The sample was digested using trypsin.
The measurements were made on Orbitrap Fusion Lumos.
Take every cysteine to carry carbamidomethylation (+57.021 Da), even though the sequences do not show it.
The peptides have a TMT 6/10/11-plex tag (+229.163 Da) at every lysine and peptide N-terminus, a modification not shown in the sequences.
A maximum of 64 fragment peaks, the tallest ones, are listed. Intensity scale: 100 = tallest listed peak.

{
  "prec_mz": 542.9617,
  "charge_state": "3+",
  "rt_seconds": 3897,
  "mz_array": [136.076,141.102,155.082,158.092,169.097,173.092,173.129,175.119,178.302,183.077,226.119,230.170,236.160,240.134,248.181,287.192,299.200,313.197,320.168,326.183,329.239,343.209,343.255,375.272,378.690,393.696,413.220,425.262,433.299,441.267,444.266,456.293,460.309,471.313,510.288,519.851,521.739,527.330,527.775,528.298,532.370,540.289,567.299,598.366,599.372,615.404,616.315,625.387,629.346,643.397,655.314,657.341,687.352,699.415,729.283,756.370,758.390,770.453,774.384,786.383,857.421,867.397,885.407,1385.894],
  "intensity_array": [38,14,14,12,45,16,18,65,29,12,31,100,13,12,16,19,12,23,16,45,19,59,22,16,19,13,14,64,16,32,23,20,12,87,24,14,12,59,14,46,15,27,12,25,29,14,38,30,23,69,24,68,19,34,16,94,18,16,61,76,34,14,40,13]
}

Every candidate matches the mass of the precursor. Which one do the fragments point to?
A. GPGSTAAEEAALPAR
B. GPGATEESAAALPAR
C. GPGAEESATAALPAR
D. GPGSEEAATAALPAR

The answer is D. The b and y ion matches total 9 for A, 7 for B, 10 for C and 13 for D.

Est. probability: 99%
What each peak is:
ion	m/z
y1-NH3	158.092
y1	175.119
intact tag	230.170
b1	287.192
y3-NH3	326.183
y3	343.209
b3	441.267
y4	456.293
b4-H2O	510.288
y5	527.330
b4	528.298
y6	598.366
a5	629.346
b5	657.341
y7	699.415
a6	758.390
y8	770.453
b6	786.383
b7	857.421